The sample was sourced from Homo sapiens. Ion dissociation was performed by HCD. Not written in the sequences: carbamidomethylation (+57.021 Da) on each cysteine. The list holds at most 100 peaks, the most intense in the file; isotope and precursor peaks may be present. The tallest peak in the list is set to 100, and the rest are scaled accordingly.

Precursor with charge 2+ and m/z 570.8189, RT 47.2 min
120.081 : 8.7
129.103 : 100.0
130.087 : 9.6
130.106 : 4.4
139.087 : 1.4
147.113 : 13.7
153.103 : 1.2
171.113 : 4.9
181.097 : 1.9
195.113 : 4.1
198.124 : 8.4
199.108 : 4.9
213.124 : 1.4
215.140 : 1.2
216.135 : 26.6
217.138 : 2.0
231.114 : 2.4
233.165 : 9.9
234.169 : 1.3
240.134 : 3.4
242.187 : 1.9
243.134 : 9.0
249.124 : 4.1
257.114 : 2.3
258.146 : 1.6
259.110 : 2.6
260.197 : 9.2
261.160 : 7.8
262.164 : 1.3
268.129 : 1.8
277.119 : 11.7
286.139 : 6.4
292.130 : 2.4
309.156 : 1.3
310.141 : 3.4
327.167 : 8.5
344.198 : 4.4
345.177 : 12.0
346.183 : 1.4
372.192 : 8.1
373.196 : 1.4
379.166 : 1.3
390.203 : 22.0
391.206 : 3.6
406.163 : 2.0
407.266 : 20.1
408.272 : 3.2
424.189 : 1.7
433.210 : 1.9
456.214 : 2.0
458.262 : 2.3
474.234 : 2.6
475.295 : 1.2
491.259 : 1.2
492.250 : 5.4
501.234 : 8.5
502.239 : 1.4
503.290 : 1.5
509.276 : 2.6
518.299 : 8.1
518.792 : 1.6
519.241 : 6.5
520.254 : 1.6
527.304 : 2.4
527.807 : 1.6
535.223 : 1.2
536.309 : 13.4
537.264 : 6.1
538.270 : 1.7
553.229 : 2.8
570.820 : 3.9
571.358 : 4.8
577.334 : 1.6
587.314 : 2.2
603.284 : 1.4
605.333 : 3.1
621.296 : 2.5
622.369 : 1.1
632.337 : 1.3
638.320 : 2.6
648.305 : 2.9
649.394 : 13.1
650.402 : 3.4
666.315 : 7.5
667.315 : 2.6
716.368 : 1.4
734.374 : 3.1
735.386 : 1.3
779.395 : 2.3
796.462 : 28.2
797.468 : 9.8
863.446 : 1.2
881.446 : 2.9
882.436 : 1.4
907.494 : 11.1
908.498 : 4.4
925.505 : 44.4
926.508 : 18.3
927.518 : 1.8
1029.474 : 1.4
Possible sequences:
* SKEFIEFLK	0.99
Mods: none; Chemical formula: C55H85N11O15; Precursor mass error: +0.5 ppm; Matched intensity: 81%; Protein: Rab5 GDP/GTP exchange factor (RABGEF1, Q9UJ41); Position in protein: 139-147; Organism: Homo sapiens; Residues whose order the peaks leave open: none
Ions assigned: 120.081: imm(F), 129.103: y1-H2O, 130.087: y1-NH3, 130.106: y1-H2O isotope, 147.113: y1, 198.124: b2-H2O, 199.108: b2-NH3, 215.140: internal IE-CO, 216.135: b2, 217.138: b2 isotope, 233.165: internal FI-CO, 234.169: internal FI-CO isotope, 240.134: internal KE-H2O, 242.187: y2-H2O, 243.134: internal IE, 249.124: internal EF-CO, 258.146: internal KE, 259.110: internal EF-H2O, 260.197: y2, 261.160: internal FI, 262.164: internal FI isotope, 277.119: internal EF, 327.167: b3-H2O, 345.177: b3, 346.183: b3 isotope, 372.192: internal EFI-H2O, 373.196: internal EFI-H2O isotope, 390.203: internal EFI, 391.206: internal EFI isotope, 407.266: y3, 408.272: y3 isotope, 474.234: b4-H2O, 492.250: b4, 503.290: internal IEFL, 518.299: y4-H2O, 518.792: y8-NH3 2+, 527.304: y8 2+, 527.807: y8 2+ isotope, 536.309: y4, 570.820: prec 2+, 577.334: a5, 587.314: b5-H2O, 605.333: b5, 649.394: y5, 650.402: y5 isotope, 716.368: b6-H2O, 734.374: b6, 796.462: y6, 797.468: y6 isotope, 881.446: b7, 907.494: y7-H2O, 908.498: y7-H2O isotope, 925.505: y7, 926.508: y7 isotope, 927.518: y7 2nd isotope